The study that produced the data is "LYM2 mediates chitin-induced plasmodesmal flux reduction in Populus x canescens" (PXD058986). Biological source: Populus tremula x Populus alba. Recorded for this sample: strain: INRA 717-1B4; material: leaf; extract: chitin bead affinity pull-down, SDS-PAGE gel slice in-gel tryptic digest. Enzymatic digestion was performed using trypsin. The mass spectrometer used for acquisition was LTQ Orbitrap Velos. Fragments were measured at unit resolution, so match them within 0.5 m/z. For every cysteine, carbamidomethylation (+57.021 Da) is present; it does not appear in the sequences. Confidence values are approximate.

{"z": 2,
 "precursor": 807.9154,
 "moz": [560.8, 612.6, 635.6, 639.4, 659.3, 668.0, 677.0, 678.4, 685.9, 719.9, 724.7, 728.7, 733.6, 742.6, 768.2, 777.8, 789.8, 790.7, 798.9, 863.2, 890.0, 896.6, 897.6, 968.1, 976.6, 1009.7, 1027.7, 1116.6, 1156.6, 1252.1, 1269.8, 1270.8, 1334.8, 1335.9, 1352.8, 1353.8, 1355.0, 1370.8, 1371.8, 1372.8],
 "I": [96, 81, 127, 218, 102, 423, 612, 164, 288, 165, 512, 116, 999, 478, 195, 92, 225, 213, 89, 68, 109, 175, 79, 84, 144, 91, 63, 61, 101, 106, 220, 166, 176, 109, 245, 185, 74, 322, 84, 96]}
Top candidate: no peptide assigned
Neutral mass: 1613.816 Da